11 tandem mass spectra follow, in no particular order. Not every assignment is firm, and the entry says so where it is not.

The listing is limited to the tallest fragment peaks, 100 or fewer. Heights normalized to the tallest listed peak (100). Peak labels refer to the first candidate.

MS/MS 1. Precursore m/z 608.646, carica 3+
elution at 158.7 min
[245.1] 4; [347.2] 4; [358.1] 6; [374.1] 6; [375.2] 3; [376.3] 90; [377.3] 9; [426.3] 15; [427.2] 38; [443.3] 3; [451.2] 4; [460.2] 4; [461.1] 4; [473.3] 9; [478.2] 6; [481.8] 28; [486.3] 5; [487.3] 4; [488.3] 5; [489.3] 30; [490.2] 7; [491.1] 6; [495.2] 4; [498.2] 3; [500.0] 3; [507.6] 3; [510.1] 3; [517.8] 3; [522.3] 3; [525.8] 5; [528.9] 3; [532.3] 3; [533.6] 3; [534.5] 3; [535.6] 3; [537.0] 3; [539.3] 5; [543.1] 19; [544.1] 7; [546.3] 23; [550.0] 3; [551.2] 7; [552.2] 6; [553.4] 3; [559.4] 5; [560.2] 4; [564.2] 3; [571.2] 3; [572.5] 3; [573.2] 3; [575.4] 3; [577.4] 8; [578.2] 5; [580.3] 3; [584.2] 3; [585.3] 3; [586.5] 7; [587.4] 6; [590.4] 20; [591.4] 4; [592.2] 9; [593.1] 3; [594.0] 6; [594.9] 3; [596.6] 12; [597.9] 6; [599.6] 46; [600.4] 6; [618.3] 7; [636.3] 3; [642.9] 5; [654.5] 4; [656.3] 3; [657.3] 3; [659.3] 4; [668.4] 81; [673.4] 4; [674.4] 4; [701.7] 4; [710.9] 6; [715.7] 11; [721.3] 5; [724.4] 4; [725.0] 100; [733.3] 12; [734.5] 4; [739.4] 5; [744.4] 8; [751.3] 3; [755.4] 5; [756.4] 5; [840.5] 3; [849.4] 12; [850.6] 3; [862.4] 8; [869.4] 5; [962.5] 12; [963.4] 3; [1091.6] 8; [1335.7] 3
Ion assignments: {"376.3": "y1 +K[TMT6plex]", "489.3": "y2 +I", "618.3": "y3 +E", "733.3": "y4 +D", "862.4": "y5 +E", "488.3": "y6^2+ +I", "592.2": "b3 +[TMT6plex]-C[Carbamidomethyl]AM", "721.3": "b4 +E", "849.4": "b5 +Q", "962.5": "b6 +I", "481.8": "b6^2+", "1091.6": "b7 +E", "546.3": "b7^2+", "1335.7": "b9 +DE", "668.4": "b9^2+", "725.0": "b10^2+ +I", "715.7": "b10-H2O^2+", "377.3": "y1 isotope", "490.2": "y2 isotope", "593.1": "b3 isotope", "850.6": "b5 isotope", "963.4": "b6 isotope"}
Proposed sequence: [TMT6plex]-C[Carbamidomethyl]AMEQIEDEIK[TMT6plex]
Confidence: confident
Monoisotopic mass: 1822.9211 Da
Share of listed intensity explained: 50%
Cleavages seen: 8 of 10
Residues the ladder does not order: C1-M3

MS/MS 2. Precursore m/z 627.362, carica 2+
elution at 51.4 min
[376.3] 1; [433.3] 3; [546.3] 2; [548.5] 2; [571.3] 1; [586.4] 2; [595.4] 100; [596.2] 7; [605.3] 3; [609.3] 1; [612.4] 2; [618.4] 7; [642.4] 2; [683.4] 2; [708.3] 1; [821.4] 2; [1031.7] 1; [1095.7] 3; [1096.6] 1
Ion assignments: {"376.3": "y1 +K[TMT6plex]", "433.3": "y2 +G", "546.3": "y3 +L", "683.4": "y4 +H", "571.3": "b3 +[TMT6plex]-M[Oxidation]GH", "708.3": "b4 +H", "821.4": "b5 +L", "618.4": "precursor-H2O^2+"}
Proposed sequence: [TMT6plex]-M[Oxidation]GHHLGK[TMT6plex]
Confidence: probable
Monoisotopic mass: 1252.7116 Da
Share of listed intensity explained: 13%
Cleavages seen: 4 of 6
Residues the ladder does not order: M1-H3

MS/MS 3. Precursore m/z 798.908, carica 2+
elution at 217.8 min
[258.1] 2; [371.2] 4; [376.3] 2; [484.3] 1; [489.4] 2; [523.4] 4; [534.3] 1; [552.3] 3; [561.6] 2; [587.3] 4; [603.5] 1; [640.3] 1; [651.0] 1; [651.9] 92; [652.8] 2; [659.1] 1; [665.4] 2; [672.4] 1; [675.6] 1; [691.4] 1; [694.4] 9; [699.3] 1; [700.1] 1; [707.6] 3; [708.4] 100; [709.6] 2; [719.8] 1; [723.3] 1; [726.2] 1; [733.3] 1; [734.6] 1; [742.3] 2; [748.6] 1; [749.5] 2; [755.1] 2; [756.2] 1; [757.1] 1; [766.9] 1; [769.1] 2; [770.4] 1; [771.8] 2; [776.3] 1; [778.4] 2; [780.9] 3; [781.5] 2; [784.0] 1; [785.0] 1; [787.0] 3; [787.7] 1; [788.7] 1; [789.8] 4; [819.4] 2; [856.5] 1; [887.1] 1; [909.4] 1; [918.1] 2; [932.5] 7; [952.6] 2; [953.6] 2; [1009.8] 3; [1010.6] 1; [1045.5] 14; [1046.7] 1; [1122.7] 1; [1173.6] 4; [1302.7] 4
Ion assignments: {"552.3": "y4", "665.4": "y5 +I", "778.4": "y6 +I", "932.5": "b6", "1045.5": "b7 +I", "1173.6": "b8 +Q", "1302.7": "b9 +E", "1046.7": "b7 isotope"}
Proposed sequence: [TMT6plex]-NM[Oxidation]AEQIIQEIY
Confidence: probable
Monoisotopic mass: 1595.8068 Da
Share of listed intensity explained: 11%
Cleavages seen: 5 of 10
Protein's organism: Rattus norvegicus
Residues the ladder does not order: N1-Q5, I10-Y11

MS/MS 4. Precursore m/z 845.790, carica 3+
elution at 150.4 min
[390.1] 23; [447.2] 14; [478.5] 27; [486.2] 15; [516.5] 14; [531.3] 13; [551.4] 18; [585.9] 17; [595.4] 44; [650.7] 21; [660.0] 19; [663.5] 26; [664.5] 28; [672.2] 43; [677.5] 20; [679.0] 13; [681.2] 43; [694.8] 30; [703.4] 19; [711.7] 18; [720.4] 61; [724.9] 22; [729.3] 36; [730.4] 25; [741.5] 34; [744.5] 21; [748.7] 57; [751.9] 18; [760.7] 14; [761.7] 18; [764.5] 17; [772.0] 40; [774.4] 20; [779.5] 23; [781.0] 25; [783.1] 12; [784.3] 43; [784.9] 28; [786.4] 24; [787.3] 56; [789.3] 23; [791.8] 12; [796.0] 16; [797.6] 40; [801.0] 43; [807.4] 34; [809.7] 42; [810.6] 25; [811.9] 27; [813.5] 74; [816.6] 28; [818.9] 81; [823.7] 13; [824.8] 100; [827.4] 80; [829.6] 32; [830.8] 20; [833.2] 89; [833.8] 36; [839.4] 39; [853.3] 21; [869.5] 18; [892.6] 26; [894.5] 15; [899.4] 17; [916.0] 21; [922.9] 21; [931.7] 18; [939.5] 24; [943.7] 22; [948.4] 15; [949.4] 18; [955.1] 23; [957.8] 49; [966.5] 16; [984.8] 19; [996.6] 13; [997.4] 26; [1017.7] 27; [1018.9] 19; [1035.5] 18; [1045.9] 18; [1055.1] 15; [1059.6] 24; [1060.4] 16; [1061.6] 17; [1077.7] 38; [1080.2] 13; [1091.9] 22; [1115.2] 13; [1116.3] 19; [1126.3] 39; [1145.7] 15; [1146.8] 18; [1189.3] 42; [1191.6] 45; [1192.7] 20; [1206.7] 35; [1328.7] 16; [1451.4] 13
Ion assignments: {"720.4": "y6", "833.2": "y7 +I", "948.4": "y8 +D", "1077.7": "y9 +E", "1191.6": "y10 +N", "1328.7": "y11 +H", "984.8": "y17^2+", "779.5": "b5", "892.6": "b6 +I", "1206.7": "b9 +SVQ", "672.2": "b10^2+ +H", "1115.2": "b18^2+", "703.4": "y6-NH3", "729.3": "y12^2+ or b11^2+", "839.4": "precursor-H2O^3+", "1192.7": "y10 isotope"}
Proposed sequence: [TMT6plex]-VHTIVISVQHNEDITLEAMR via the M+1 peak
Confidence: confident
Monoisotopic mass: 2533.3525 Da
Share of listed intensity explained: 19%
Cleavages seen: 10 of 19
Protein's organism: Rattus norvegicus
Residues the ladder does not order: V1-T3, I4-V5, S7-Q9, T15-A18, M19-R20

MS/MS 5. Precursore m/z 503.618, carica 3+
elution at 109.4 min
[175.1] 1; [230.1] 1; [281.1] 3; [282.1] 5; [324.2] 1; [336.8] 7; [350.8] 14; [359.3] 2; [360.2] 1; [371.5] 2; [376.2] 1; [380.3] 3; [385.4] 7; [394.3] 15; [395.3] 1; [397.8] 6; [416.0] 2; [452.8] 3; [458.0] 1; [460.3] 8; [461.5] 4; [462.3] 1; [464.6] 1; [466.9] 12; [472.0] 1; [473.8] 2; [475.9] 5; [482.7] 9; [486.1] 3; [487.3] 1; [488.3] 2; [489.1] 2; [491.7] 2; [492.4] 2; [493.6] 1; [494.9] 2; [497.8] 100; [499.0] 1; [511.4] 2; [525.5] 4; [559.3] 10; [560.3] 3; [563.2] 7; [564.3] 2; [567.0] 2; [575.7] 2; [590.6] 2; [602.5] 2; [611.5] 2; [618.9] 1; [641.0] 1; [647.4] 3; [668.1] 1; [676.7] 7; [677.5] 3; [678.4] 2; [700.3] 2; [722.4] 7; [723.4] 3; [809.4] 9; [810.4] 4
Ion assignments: {"359.3": "y3 +AIR", "460.3": "y4 +T", "559.3": "y5 +V", "722.4": "y6 +Y", "809.4": "y7 +S", "563.2": "b3 +[TMT6plex]-YLG", "700.3": "b4 +H", "350.8": "b4^2+", "394.3": "b5^2+ +S", "475.9": "b6^2+ +Y", "525.5": "b7^2+ +V", "466.9": "b6-H2O^2+", "497.8": "precursor-H2O^3+", "560.3": "y5 isotope", "564.3": "b3 isotope", "723.4": "y6 isotope", "810.4": "y7 isotope"}
Proposed sequence: [TMT6plex]-YLGHSYVTAIR
Confidence: confident
Monoisotopic mass: 1507.8350 Da
Share of listed intensity explained: 65%
Cleavages seen: 6 of 10
Residues the ladder does not order: Y1-G3, A9-R11

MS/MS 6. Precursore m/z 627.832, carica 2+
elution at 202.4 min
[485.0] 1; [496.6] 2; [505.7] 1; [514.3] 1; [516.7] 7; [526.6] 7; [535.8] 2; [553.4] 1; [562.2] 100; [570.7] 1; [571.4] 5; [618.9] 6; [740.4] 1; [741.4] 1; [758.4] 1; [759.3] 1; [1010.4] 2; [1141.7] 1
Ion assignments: {"1010.4": "b7", "618.9": "precursor-H2O^2+"}
Proposed sequence: [TMT6plex]-AEYLGSC[Carbamidomethyl]LL
Confidence: possible

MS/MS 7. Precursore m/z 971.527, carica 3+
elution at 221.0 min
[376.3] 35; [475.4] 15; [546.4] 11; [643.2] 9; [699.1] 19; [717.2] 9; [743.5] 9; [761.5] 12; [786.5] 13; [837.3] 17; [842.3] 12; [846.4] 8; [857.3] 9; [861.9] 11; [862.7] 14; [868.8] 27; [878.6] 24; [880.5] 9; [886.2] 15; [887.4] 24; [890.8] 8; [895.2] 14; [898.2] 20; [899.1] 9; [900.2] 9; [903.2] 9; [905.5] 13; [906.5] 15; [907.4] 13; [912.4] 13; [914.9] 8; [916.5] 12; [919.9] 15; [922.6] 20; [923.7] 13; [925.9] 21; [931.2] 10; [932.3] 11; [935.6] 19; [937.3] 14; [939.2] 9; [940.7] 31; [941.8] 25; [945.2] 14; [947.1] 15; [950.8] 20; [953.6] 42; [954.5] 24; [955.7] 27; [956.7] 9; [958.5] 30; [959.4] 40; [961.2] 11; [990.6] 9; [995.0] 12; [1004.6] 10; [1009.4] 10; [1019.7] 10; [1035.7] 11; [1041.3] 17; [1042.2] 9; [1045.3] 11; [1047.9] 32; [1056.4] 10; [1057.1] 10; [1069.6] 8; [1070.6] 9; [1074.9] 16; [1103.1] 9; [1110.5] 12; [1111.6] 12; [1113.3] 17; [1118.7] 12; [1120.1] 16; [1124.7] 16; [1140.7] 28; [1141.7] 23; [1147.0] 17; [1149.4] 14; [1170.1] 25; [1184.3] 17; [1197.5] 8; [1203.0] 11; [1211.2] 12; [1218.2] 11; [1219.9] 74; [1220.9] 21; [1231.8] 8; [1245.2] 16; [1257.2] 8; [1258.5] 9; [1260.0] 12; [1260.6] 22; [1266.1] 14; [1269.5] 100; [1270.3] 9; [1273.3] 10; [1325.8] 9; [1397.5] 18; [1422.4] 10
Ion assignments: {"376.3": "y1 +K[TMT6plex]", "475.4": "y2 +V", "546.4": "y3 +A", "761.5": "y5 +SQ", "905.5": "y7 +SG", "940.7": "b8", "1140.7": "b10 +SI", "1325.8": "b12 +GQ", "699.1": "b13^2+ +A", "1004.6": "b18^2+", "1047.9": "b19^2+ +S", "1120.1": "b21^2+ +GS", "1184.3": "b22^2+ +Q", "1219.9": "b23^2+ +A", "1269.5": "b24^2+ +V", "743.5": "y5-H2O", "1141.7": "b10 isotope"}
Proposed sequence: [TMT6plex]-LILGSGGLSIGQAGEFDYSGSQAVK[TMT6plex]
Confidence: probable
Monoisotopic mass: 2911.5697 Da
Share of listed intensity explained: 27%
Cleavages seen: 11 of 24
Protein's organism: Rattus norvegicus
Residues the ladder does not order: L1-L8, S9-I10, G11-Q12, G14-Y18

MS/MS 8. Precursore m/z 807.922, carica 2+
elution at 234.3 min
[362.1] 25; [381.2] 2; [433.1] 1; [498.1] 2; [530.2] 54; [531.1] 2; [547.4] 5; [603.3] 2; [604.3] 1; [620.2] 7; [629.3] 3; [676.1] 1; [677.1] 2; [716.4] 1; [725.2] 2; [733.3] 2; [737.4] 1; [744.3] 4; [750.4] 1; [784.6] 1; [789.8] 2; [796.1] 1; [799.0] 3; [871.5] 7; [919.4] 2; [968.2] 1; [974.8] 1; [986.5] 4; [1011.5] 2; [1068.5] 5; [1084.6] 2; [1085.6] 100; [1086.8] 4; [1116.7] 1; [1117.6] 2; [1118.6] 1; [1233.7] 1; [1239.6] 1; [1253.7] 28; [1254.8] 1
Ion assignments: {"362.1": "y3 +PDM", "433.1": "y4 +A", "530.2": "y5 +P", "629.3": "y6 +V", "744.3": "y7 +D", "1011.5": "y10 +PGI", "1068.5": "y11 +G", "547.4": "b3 +[TMT6plex]-GFI", "871.5": "b7", "986.5": "b8 +D", "1085.6": "b9 +V", "1253.7": "b11 +PA", "799.0": "precursor-H2O^2+", "531.1": "y5 isotope", "1086.8": "b9 isotope", "1254.8": "b11 isotope"}
Proposed sequence: [TMT6plex]-GFIGPGIDVPAPDM
Confidence: confident
Monoisotopic mass: 1613.8326 Da
Share of listed intensity explained: 85%
Cleavages seen: 7 of 13
Protein's organism: Rattus norvegicus
Residues the ladder does not order: G1-I3, P5-I7, P12-M14

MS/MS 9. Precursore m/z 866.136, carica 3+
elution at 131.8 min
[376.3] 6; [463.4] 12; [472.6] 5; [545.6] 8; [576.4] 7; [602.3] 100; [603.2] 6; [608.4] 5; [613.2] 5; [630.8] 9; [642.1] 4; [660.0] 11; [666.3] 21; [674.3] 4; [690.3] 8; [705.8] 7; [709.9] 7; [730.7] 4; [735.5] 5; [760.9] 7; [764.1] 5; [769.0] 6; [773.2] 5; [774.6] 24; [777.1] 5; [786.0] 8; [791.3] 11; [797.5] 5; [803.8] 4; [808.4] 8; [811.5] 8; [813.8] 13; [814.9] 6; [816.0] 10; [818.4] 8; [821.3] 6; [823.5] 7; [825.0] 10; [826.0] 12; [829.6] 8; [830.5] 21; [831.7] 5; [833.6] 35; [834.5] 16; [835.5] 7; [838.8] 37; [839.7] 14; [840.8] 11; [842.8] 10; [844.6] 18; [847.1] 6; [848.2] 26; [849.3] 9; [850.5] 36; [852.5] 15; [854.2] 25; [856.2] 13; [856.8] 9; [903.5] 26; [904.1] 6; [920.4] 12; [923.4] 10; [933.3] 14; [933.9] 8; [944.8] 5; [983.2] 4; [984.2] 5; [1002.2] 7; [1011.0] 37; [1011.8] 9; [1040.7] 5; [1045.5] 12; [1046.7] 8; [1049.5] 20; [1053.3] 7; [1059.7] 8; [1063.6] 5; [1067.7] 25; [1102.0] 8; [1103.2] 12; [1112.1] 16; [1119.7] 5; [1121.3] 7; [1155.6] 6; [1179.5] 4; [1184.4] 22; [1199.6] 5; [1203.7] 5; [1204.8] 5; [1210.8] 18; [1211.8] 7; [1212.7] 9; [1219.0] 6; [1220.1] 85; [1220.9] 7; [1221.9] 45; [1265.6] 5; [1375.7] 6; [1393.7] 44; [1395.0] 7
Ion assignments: {"376.3": "y1 +K[TMT6plex]", "463.4": "y2 +S", "576.4": "y3 +L", "690.3": "y4 +N", "791.3": "y5 +T", "920.4": "y6 +E", "1049.5": "y7 +E", "1265.6": "y9 +SE", "1393.7": "y11 +GA", "1063.6": "y15^2+", "1112.1": "y16^2+ +P", "1155.6": "y17^2+ +S", "1203.7": "b7", "602.3": "b7^2+", "630.8": "b8^2+ +G", "666.3": "b9^2+ +A", "709.9": "b10^2+ +S", "774.6": "b11^2+ +E", "838.8": "b12^2+ +E", "1011.0": "b15^2+ +ETN", "1067.7": "b16^2+ +L", "903.5": "b13^2+ or y6-NH3"}
Proposed sequence: [TMT6plex]-GSPFLK[TMT6plex]DGASEEETNLSK[TMT6plex]
Confidence: confident
Monoisotopic mass: 2595.4000 Da
Share of listed intensity explained: 34%
Cleavages seen: 14 of 17
Residues the ladder does not order: F4-D7

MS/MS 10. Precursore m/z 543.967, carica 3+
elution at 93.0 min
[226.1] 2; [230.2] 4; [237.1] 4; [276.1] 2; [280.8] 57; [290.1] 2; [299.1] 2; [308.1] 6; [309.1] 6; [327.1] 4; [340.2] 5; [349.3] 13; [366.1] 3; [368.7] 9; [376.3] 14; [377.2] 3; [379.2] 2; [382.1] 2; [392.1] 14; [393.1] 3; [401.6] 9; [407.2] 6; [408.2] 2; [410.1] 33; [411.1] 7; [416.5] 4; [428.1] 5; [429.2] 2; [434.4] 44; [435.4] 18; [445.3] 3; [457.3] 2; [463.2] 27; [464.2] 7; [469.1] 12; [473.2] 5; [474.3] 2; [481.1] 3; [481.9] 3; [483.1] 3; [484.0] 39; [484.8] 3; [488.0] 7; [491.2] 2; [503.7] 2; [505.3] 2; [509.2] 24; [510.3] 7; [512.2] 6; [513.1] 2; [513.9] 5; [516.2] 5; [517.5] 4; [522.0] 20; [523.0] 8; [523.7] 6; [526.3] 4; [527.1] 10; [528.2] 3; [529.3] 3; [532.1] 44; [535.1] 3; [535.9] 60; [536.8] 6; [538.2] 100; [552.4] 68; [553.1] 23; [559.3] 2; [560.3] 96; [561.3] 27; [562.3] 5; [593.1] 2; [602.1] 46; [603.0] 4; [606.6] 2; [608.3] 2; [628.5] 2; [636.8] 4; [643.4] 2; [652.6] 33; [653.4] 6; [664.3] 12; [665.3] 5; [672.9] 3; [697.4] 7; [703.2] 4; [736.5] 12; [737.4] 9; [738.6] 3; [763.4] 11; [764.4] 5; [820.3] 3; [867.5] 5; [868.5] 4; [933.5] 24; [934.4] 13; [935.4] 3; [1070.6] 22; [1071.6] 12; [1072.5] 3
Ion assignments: {"376.3": "y1 +K[TMT6plex]", "463.2": "y2 +S", "933.5": "y6", "1070.6": "y7 +H", "535.9": "y7^2+", "560.3": "b3 +[TMT6plex]-NTD", "280.8": "b3^2+", "697.4": "b4 +H", "349.3": "b4^2+", "532.1": "a3", "538.2": "precursor-H2O^3+", "377.2": "y1 isotope", "464.2": "y2 isotope", "561.3": "b3 isotope", "934.4": "y6 isotope", "1071.6": "y7 isotope"}
Proposed sequence: [TMT6plex]-NTDHIQ[Deamidated]LDSK[TMT6plex]
Confidence: possible

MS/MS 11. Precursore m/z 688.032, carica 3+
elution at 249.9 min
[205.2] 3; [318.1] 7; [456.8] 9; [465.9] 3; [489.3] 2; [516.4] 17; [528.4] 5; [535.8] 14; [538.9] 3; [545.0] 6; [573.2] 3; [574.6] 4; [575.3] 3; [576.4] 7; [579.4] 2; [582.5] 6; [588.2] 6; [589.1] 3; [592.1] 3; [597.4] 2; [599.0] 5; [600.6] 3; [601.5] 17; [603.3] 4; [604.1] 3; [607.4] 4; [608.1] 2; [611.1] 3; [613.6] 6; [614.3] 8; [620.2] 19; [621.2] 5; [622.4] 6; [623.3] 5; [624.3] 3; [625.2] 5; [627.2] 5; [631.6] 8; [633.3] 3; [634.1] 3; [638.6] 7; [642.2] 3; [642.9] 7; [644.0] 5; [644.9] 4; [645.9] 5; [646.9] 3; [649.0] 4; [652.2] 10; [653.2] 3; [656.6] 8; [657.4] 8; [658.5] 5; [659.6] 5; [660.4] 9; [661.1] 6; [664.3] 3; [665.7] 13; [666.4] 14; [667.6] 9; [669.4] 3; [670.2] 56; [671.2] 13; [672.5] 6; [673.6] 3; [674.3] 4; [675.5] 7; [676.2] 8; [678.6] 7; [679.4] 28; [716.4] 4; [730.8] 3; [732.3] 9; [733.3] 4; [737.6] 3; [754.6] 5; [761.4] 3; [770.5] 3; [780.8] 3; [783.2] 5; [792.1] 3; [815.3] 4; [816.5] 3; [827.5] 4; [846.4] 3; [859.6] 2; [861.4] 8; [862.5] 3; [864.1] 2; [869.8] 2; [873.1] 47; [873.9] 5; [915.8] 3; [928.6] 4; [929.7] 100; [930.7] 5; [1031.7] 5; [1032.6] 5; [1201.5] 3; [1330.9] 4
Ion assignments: {"318.1": "y2 +IW", "732.3": "y6", "861.4": "y7 +E", "516.4": "b9^2+", "601.5": "b11^2+ +GL", "665.7": "b12^2+ +E", "873.1": "b16^2+", "929.7": "b17^2+ +I", "679.4": "b6-NH3", "535.8": "b10-H2O^2+", "733.3": "y6 isotope", "862.5": "y7 isotope"}
Proposed sequence: [TMT6plex]-APALGGSFTGLEPM[Oxidation]GLIW
Confidence: probable
Monoisotopic mass: 2061.0808 Da
Share of listed intensity explained: 36%
Cleavages seen: 5 of 17
Residues the ladder does not order: A1-T9, G10-L11, P13-L16

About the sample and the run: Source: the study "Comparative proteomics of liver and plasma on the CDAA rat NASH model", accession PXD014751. The sample derives from Rattus norvegicus. Recorded for this sample: strain: Han Wistar (RjHan:WI); time: 12 weeks on diet; diet: CDAA and CSAA animals mixed in one TMT plex. The digest was prepared with trypsin. Setup: Orbitrap Fusion Lumos, CID. Low-resolution MS/MS; allow 0.5 m/z on fragment masses.